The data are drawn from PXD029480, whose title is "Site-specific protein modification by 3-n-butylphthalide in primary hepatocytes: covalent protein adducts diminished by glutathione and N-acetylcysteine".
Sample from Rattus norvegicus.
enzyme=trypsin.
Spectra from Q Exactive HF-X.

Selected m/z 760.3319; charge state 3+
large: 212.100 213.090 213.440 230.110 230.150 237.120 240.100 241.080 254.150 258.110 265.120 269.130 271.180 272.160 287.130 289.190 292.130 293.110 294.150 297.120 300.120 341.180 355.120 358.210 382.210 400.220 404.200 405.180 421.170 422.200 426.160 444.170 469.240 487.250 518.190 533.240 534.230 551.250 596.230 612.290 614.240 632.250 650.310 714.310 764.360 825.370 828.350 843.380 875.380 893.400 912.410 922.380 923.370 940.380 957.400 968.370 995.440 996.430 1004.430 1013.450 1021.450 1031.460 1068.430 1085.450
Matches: {"LGTQPDSGSSTYQENYEQM(ox)K": "high, 99%"}
PTMs: oxidation on M19 | Molecular formula: C94H143N25O39S | Calculated mass: 2277.9696 Da | Matched intensity: 63% | Bonds covered: 12 of 19 | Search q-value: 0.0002 | From protein: Methylcrotonoyl-CoA carboxylase beta chain, mitochondrial (Mccc2, Q5XIT9) | Residues: 31-50 | Species: Rattus norvegicus | Stretches of unproven order: L1-T3, P5-D6, S7-S9, S10-T11, M19-K20
Peak identities: 294.150 y2 | 422.200 y3 | 551.250 y4 | 714.310 y5 | 828.350 y6 | 957.400 y7 | 1085.450 y8 | 940.380 y16^2+ | 1004.430 y17^2+ | 272.160 b3 | 400.220 b4 | 612.290 b6 | 843.380 b9 | 1031.460 b11 | 230.150 y2-CH4SO | 358.210 y3-CH4SO | 405.180 y3-NH3 | 487.250 y4-CH4SO | 533.240 y4-H2O | 534.230 y4-NH3 | 650.310 y5-CH4SO | 764.360 y6-CH4SO | 893.400 y7-CH4SO | 1021.450 y8-CH4SO | 1068.430 y8-NH3 | 254.150 b3-H2O | 382.210 b4-H2O | 825.370 b9-H2O | 912.410 b10-H2O | 1013.450 b11-H2O | 258.110 int(QE) | 292.130 int(YQ) | 293.110 int(YE) | 300.120 int(PDS) | 421.170 int(YQE) | 444.170 int(PDSGS)